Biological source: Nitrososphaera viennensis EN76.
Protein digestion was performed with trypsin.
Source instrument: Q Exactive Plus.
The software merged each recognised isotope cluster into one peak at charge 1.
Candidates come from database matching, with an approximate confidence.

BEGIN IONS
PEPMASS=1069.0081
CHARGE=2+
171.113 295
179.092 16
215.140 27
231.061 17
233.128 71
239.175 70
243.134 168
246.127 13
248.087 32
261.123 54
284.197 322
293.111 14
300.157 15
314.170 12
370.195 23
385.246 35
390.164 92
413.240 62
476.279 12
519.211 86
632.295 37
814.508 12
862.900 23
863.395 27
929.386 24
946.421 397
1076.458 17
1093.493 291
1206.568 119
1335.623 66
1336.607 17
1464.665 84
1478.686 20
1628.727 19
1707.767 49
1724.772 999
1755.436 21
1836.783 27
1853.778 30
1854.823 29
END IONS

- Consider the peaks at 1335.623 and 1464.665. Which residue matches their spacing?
  Spacing 129.042 -> glutamate (E), residue mass 129.043.

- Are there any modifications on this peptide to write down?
  Negative.

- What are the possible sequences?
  {"AVLEPYEELFPRGDTTAND": "99%"}

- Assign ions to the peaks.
  248.087: y2, 946.421: y9, 1093.493: y10, 1206.568: y11, 1335.623: y12, 1464.665: y13, 1724.772: y15, 862.900: y15++, 171.113: b2, 284.197: b3, 413.240: b4, 231.061: y2-NH3, 929.386: y9-NH3, 1076.458: y10-NH3, 1707.767: y15-NH3, 1836.783: y16-NH3, 385.246: a4, 215.140: internal LE-CO, 233.128: internal PY-CO, 243.134: internal LE, 261.123: internal PY, 293.111: internal YE, 390.164: internal EPY, 519.211: internal EPYE, 632.295: internal PYEEL, 863.395: y15++ isotope

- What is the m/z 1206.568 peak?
  The peak at m/z 1206.568 is the ion y11, which here means the last 11 residues (LFPRGDTTAND), charge 1+.

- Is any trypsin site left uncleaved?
  Number missed: 1, directly after R12.